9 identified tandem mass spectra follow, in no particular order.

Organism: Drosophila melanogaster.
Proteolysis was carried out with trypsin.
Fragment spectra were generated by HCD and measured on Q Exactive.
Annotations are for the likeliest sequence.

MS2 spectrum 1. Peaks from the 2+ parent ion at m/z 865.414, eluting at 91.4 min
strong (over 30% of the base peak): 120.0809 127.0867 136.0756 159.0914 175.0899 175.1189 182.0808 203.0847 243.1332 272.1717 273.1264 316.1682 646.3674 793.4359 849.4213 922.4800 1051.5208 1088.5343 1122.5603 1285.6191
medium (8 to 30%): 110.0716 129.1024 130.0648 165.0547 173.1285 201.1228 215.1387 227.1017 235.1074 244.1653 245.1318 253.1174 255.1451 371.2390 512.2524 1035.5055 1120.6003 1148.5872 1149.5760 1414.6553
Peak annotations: immonium F (120.0809) | immonium Y (136.0756) | a2+ (175.0899) | y1+ (175.1189) | b2+ (203.0847) | LE-CO internal (215.1387) | YA internal (235.1074) | LE internal (243.1332) | ML internal (245.1318) | y2-NH3+ (255.1451) | y2+ (272.1717) | b3+ (316.1682) | y3+ (371.2390) | y5+ (646.3674) | y6+ (793.4359) | y7+ (922.4800) | y8+ (1051.5208) | y9+ (1122.5603) | y10+ (1285.6191) | y11+ (1414.6553)
Best hit: AMLEYAEEFFQVPR
Confidence in the match: very strong

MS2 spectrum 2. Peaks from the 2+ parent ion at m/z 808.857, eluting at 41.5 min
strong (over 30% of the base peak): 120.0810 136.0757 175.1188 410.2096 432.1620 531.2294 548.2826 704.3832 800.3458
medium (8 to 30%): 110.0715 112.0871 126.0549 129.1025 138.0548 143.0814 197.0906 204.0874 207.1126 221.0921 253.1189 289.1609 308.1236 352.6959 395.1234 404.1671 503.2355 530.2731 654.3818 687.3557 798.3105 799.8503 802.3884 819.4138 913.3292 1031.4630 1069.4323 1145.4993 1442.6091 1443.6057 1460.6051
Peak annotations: immonium R-NH3 (112.0871) | immonium F (120.0810) | immonium Y (136.0757) | y1+ (175.1188) | b2+ (221.0921) | b3+ (308.1236) | y6++ (410.2096) | y4-H2O+ (530.2731) | y4+ (548.2826) | y5-NH3+ (687.3557) | y5+ (704.3832) | b7+ (798.3105) | prec-H2O++ (799.8503) | prec-NH3++ (800.3458) | y6-NH3+ (802.3884) | y6+ (819.4138) | b8+ (913.3292) | y8-NH3+ (1031.4630) | b9+ (1069.4323) | y9-NH3+ (1145.4993) | b12+ (1442.6091) | b12+ 13C (1443.6057)
Best hit: YGSFNNDDRPFER
Confidence in the match: very strong

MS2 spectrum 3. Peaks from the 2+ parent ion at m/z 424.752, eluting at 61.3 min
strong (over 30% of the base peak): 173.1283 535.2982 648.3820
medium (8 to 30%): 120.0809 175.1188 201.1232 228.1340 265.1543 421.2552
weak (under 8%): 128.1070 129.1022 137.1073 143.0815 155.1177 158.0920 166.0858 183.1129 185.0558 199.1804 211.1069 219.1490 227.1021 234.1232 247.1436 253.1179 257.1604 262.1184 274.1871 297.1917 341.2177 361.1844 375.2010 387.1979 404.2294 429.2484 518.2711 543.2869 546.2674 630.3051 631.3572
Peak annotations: immonium F (120.0809) | y1-NH3+ (158.0920) | a2+ (173.1283) | y1+ (175.1188) | b2-H2O+ (183.1129) | b2+ (201.1232) | FV-CO internal (219.1490) | LN internal (228.1340) | NF-CO internal (234.1232) | FV internal (247.1436) | y2-NH3+ (257.1604) | NF internal (262.1184) | y2+ (274.1871) | LLN internal (341.2177) | NFV internal (361.1844) | LNF internal (375.2010) | y3-NH3+ (404.2294) | y3+ (421.2552) | y4-NH3+ (518.2711) | y4+ (535.2982) | y5-NH3+ (631.3572) | y5+ (648.3820)
Best hit: SLLNFVR
Confidence in the match: very strong

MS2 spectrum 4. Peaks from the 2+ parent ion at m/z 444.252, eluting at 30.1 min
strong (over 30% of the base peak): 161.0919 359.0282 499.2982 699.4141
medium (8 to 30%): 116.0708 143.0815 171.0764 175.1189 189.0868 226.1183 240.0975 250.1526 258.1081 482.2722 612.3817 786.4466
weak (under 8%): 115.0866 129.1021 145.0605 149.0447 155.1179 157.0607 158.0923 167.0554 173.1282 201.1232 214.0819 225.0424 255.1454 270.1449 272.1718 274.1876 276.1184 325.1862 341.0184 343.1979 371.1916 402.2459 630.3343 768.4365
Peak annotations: y1-NH3+ (158.0923) | a2+ (161.0919) | b2-H2O+ (171.0764) | SL-CO internal (173.1282) | y1+ (175.1189) | b2+ (189.0868) | SL internal (201.1232) | PQ internal (226.1183) | y4++ (250.1526) | b3-H2O+ (258.1081) | y2+ (274.1876) | b3+ (276.1184) | PQV internal (325.1862) | b4-H2O+ (371.1916) | y3+ (402.2459) | y4-NH3+ (482.2722) | y4+ (499.2982) | y5+ (612.3817) | y6+ (699.4141) | y7-H2O+ (768.4365) | y7+ (786.4466)
Best hit: TSSLPQVR
Confidence in the match: very strong

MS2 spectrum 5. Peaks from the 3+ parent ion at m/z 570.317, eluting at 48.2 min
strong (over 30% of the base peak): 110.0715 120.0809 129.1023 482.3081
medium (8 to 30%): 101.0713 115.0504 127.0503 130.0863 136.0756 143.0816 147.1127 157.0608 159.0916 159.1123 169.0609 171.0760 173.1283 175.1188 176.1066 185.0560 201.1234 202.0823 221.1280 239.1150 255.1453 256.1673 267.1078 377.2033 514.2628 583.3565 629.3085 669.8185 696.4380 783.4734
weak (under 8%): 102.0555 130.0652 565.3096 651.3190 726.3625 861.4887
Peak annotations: immonium Q (101.0713) | y1+ (175.1188) | y2-NH3+ (255.1453) | y4+ (482.3081) | b6-CH4SO+ (565.3096) | y5+ (583.3565) | b6+ (629.3085) | y6+ (696.4380) | b7+ (726.3625) | y7+ (783.4734)
Best hit: KPM(ox)AGQPSISITPLPR
Confidence in the match: strong

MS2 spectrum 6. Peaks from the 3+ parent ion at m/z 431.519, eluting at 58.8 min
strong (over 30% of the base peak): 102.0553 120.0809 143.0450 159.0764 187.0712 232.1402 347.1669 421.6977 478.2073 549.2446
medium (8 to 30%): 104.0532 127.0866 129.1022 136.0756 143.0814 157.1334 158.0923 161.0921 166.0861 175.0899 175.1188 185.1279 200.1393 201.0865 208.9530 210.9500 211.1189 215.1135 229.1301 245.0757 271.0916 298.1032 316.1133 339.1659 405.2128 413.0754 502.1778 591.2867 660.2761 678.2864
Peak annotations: immonium E (102.0553) | immonium M (104.0532) | AL-CO internal (157.1334) | y1-NH3+ (158.0923) | a2+ (159.0764) | y1+ (175.1188) | AL internal (185.1279) | b2+ (187.0712) | AE internal (201.0865) | y2-NH3+ (215.1135) | y2+ (232.1402) | ED internal (245.0757) | b3-H2O+ (298.1032) | b3+ (316.1133) | y3+ (347.1669) | y4+ (478.2073) | b5+ (502.1778) | y5+ (549.2446) | y6-H2O+ (660.2761) | y6+ (678.2864)
Best hit: DAEDALEAMDGR
Confidence in the match: very strong

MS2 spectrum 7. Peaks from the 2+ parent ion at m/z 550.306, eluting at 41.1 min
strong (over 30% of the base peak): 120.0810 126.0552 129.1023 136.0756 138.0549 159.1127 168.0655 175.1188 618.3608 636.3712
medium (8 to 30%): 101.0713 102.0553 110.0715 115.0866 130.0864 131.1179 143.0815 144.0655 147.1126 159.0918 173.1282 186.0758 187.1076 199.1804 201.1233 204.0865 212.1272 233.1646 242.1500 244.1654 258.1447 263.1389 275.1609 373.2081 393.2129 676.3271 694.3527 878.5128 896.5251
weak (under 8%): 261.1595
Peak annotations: immonium E (102.0553) | y1-H2O+ (129.1023) | y1-NH3+ (130.0864) | y1+ (147.1126) | a2+ (159.1127) | b2+ (187.1076) | b3+ (258.1447) | y3+ (373.2081)
Best hit: SVAAEGLVPEK
Confidence in the match: strong

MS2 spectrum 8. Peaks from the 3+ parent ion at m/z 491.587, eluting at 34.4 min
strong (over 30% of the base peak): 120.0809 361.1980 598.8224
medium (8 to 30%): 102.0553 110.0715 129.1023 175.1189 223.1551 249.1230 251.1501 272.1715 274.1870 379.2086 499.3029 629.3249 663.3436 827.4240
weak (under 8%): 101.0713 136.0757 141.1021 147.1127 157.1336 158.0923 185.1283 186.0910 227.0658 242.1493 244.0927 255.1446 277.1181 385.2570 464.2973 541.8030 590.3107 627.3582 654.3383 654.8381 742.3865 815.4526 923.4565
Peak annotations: immonium E (102.0553) | immonium F (120.0809) | y1-NH3+ (158.0923) | y1+ (175.1189) | EN internal (244.0927) | a2+ (249.1230) | y2+ (274.1870) | b2+ (277.1181) | y9++ (541.8030) | y10-NH3++ (590.3107) | y10++ (598.8224) | y5+ (629.3249) | y11-H2O++ (654.3383) | y11-H2O++ 13C (654.8381) | y11++ (663.3436) | y7+ (827.4240)
Best hit: FENVRPTPEEVR
Confidence in the match: very strong

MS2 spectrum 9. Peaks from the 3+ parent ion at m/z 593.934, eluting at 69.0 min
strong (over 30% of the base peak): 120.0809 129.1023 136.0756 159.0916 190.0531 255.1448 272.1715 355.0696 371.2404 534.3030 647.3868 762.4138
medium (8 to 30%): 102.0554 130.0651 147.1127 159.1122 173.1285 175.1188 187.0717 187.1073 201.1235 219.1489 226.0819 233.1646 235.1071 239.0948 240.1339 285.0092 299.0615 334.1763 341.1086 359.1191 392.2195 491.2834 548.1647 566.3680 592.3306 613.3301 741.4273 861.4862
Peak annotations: immonium E (102.0554) | immonium Y (136.0756) | y1+ (175.1188) | DA internal (187.0717) | b1+ (190.0531) | y2-NH3+ (255.1448) | y2+ (272.1715) | END-H2O internal (341.1086) | END internal (359.1191) | y3+ (371.2404) | y4+ (534.3030) | b4+ (548.1647) | y5+ (647.3868) | y6+ (762.4138) | y7+ (861.4862)
Best hit: (ac)-M(ox)ENDAGENVDLYVPR
Confidence in the match: very strong